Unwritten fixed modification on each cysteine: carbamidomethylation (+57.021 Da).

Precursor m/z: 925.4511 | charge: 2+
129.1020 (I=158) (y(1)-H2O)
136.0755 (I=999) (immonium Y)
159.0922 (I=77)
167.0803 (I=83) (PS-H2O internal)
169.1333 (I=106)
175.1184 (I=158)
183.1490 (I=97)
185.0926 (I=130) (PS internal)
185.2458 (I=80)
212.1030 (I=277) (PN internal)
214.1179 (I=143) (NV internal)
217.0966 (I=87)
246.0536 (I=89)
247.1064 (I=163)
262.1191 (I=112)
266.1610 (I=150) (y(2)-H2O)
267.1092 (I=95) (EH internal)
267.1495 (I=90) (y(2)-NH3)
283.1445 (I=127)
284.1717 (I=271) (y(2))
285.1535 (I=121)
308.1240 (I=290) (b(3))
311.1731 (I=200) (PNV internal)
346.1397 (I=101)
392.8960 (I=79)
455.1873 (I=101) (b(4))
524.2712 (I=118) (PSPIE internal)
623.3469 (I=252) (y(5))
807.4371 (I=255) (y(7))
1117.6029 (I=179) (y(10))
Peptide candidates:
* SGYFFMPNVPSPIEHK | fairly confident, 90%
Share of listed intensity explained: 73%; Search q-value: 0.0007; Precursor neutral mass: 1848.888 Da

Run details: Proteins were proteolysed with trypsin. The method of fragmentation was HCD.